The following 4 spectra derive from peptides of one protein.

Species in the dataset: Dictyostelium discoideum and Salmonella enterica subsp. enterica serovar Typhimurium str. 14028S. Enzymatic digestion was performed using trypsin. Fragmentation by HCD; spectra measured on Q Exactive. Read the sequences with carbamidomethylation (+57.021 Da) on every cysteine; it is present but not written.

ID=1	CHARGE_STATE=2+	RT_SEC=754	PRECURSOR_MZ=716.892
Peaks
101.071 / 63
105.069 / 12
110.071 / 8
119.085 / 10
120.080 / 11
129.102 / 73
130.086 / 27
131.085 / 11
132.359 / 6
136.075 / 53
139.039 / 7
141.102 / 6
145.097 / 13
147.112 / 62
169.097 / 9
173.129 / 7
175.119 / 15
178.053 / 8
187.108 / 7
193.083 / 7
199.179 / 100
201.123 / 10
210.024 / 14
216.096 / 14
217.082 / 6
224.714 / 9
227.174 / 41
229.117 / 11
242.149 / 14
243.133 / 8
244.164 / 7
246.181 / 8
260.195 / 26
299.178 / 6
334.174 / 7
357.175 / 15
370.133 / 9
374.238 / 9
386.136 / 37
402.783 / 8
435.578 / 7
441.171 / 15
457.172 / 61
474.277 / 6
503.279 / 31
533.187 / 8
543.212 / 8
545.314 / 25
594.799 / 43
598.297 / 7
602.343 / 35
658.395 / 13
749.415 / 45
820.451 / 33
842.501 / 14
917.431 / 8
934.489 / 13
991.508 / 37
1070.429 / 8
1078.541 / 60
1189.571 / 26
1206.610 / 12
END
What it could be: {"LLQSGNAFVEQVK": "very strong, 99%"}
Peak identities:
m/z 101.071: imm(Q)
m/z 120.080: imm(F)
m/z 129.102: y1-H2O
m/z 130.086: y1-NH3
m/z 147.112: y1
m/z 199.179: a2
m/z 201.123: internal VE-CO
m/z 216.096: internal QS
m/z 227.174: b2
m/z 229.117: internal VE
m/z 242.149: internal LQ
m/z 246.181: y2
m/z 357.175: internal VEQ
m/z 374.238: y3
m/z 503.279: y4
m/z 594.799: y11-H2O^2+
m/z 602.343: y5
m/z 749.415: y6
m/z 820.451: y7
m/z 934.489: y8
m/z 991.508: y9
m/z 1078.541: y10
m/z 1189.571: y11-NH3
m/z 1206.610: y11

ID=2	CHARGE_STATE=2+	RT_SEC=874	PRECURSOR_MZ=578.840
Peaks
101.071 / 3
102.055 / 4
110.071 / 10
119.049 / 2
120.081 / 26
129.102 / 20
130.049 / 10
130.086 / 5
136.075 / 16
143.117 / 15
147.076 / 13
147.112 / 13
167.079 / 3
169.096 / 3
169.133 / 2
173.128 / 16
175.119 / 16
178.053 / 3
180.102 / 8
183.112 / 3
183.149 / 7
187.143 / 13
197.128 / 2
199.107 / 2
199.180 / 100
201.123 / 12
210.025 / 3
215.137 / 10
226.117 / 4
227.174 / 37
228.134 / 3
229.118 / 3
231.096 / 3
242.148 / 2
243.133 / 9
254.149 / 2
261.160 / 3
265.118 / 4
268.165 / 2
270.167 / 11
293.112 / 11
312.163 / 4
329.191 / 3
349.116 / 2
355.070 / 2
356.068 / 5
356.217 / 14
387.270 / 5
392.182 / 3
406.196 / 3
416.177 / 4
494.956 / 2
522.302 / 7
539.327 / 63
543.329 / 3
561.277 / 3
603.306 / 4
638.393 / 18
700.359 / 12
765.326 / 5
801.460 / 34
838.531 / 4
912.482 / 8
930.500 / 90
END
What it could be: {"LIEYVPIGPR": "very strong, 99%"}
Peak identities:
m/z 102.055: imm(E)
m/z 136.075: imm(Y)
m/z 169.133: internal VP-CO
m/z 175.119: y1
m/z 197.128: internal VP
m/z 199.180: a2
m/z 215.137: internal IE-CO
m/z 227.174: b2
m/z 243.133: internal IE
m/z 265.118: internal EY-CO
m/z 268.165: internal PIG
m/z 270.167: y5^2+
m/z 293.112: internal EY
m/z 312.163: y3-NH3
m/z 329.191: y3
m/z 356.217: b3
m/z 392.182: internal EYV
m/z 406.196: internal IEY
m/z 522.302: y9^2+
m/z 539.327: y5
m/z 638.393: y6
m/z 801.460: y7
m/z 912.482: y8-H2O
m/z 930.500: y8

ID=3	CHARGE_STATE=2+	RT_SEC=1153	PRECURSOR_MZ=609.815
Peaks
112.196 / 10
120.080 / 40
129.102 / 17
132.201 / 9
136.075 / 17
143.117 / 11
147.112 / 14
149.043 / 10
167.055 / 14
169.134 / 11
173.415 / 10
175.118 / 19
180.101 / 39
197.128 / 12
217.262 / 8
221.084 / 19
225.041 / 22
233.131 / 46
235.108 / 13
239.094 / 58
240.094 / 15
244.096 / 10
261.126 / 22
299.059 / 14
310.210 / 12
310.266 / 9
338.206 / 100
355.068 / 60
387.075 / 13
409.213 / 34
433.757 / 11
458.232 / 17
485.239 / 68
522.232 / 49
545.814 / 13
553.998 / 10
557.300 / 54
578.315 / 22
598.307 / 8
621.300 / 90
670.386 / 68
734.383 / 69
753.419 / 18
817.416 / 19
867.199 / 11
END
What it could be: {"[Gln->pyro-Glu]-QIIM[Oxidation]IVEM[Oxidation]AR": "very strong, 99%"}
Peak identities:
m/z 175.118: y1
m/z 197.128: a2
m/z 310.210: a3
m/z 338.206: b3
m/z 458.232: y4-CH4SO
m/z 485.239: b4
m/z 522.232: y4
m/z 557.300: y5-CH4SO
m/z 621.300: y5
m/z 670.386: y6-CH4SO
m/z 734.383: y6
m/z 817.416: y7-CH4SO

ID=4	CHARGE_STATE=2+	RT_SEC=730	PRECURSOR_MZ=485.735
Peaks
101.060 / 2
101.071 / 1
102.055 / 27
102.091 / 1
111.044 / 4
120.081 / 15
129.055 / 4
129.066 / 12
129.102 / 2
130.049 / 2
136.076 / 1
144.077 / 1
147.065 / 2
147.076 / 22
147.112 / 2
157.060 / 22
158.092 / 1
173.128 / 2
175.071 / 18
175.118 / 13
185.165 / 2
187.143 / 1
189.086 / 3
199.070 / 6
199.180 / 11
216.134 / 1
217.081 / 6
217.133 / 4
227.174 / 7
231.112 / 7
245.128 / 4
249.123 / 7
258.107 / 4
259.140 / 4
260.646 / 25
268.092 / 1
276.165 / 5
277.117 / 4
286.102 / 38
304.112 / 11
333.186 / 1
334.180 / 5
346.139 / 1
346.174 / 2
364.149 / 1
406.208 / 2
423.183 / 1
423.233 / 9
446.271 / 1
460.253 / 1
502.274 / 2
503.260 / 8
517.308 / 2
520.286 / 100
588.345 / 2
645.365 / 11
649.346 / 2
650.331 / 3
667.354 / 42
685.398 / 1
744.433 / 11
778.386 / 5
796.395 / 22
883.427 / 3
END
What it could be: {"SSEFPFTR": "very strong, 99%"}
Peak identities:
m/z 102.055: imm(E)
m/z 120.081: imm(F)
m/z 147.076: a2
m/z 157.060: b2-H2O
m/z 158.092: y1-NH3
m/z 175.071: b2
m/z 175.118: y1
m/z 189.086: internal SE-CO
m/z 199.070: internal SE-H2O
m/z 217.081: internal SE
m/z 217.133: internal FP-CO
m/z 231.112: internal FT-H2O
m/z 245.128: internal FP
m/z 249.123: internal FT
m/z 259.140: y2-NH3
m/z 260.646: y4^2+
m/z 276.165: y2
m/z 277.117: internal EF
m/z 286.102: b3-H2O
m/z 304.112: b3
m/z 334.180: y5^2+
m/z 346.139: internal SEF-H2O
m/z 346.174: internal PFT
m/z 364.149: internal SEF
m/z 406.208: y3-NH3
m/z 423.233: y3
m/z 502.274: y4-H2O
m/z 503.260: y4-NH3
m/z 520.286: y4
m/z 649.346: y5-H2O
m/z 650.331: y5-NH3
m/z 667.354: y5
m/z 778.386: y6-H2O
m/z 796.395: y6
m/z 883.427: y7
Likely also present: LLVGAALGTR (2+), giving b2 227.174, y3 333.186, y4 446.271, y5 517.308, y6 588.345, y7 645.365, y8 744.433

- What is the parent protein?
  Vesicle-fusing ATPase (nsfA, Q75JI3, Dictyostelium discoideum).

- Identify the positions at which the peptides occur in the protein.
  LLQSGNAFVEQVK (519-531), SSEFPFTR (561-568), LIEYVPIGPR (610-619), QIIMIVEMAR (707-716).

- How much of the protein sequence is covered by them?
  6% coverage, from 41 of 738 residues.